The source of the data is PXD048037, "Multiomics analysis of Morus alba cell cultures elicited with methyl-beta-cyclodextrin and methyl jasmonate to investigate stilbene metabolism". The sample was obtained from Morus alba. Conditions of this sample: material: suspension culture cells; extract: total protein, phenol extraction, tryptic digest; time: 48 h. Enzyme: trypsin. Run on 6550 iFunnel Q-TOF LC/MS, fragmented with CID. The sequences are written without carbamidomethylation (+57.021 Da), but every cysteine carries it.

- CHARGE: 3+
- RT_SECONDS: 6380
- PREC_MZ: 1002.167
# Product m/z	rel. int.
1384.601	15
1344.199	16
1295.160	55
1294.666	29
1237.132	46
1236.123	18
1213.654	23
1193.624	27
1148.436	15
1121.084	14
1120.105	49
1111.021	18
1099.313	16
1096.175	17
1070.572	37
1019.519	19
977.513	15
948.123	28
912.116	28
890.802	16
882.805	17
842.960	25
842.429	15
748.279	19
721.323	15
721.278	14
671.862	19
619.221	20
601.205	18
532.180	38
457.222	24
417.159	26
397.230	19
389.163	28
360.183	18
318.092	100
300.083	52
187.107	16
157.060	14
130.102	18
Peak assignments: b3 318.092 | y23 2+ M+1 1295.160 | b3-H2O 300.083 | y20 2+ 1120.105 | y22 2+ 1237.132 | b5 532.180 | y19 2+ 1070.572 | y23 2+ 1294.666 | a4 389.163 | y21 2+ 1193.624 | b4 417.159 | y11 1213.654 | b6 619.221 | b7-H2O 748.279 | b6-H2O 601.205 | y24 2+ 1344.199
Proposed peptide: DSDVDSFVEDVLVNEKPWASGVQEVLK
Estimated probability: 90%
Mods: none
Chemical formula: C133H206N32O47
Explained intensity: 57%
Protein match: Altered inheritance of mitochondria protein 32 (L484_020571, W9SPZ8)
Residues the ladder does not order: D1-D3, E9-K16, P17-K27